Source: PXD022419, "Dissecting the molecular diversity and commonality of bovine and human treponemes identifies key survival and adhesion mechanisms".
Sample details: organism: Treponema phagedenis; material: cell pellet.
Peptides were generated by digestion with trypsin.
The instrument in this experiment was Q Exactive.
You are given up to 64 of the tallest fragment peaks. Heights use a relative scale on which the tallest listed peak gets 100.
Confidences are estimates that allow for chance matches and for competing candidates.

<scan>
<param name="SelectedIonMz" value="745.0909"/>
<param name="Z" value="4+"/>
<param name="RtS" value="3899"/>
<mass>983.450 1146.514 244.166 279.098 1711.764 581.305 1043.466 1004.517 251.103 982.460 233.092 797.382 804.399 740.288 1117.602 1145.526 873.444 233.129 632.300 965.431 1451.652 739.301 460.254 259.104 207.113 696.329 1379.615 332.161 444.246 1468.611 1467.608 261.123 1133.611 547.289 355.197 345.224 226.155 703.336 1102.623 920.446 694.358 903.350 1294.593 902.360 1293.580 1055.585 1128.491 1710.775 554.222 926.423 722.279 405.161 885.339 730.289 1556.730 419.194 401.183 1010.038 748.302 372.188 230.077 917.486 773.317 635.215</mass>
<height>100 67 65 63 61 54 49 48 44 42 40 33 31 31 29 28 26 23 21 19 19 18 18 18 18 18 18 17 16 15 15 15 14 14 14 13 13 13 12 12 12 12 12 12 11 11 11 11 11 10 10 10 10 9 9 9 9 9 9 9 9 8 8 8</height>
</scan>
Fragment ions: 226.155: y2-H2O | 230.077: internal-ND | 233.129: internal-PY-CO | 244.166: y2 | 251.103: a2 | 261.123: internal-PY | 279.098: b2 | 332.161: internal-PYA | 355.197: y3-H2O | 405.161: internal-SMW | 419.194: internal-PYAS | 444.246: y4 | 460.254: internal-KPYA | 581.305: y5 | 696.329: y6 | 797.382: y7 | 926.423: y8 | 965.431: y9-H2O | 983.450: y9 | 1128.491: y10-H2O | 1146.514: y10 | 1293.580: y11 | 1294.593: y11 isotope | 1451.652: y13 | 1711.764: y15
First choice: YDINDSMWLKPYASFYGETN(+0.98)HAEPK
P(correct): 0.99
Competing matches: none
Formula: C136H189N31O43S
Calculated monoisotopic mass: 2976.3276 Da
Error: +2.3 ppm
Neutral mass: 2976.334 Da
Residues the ladder does not order: Y1-D2, I3-K10, P11-Y12, A13-S14, A22-E23, P24-K25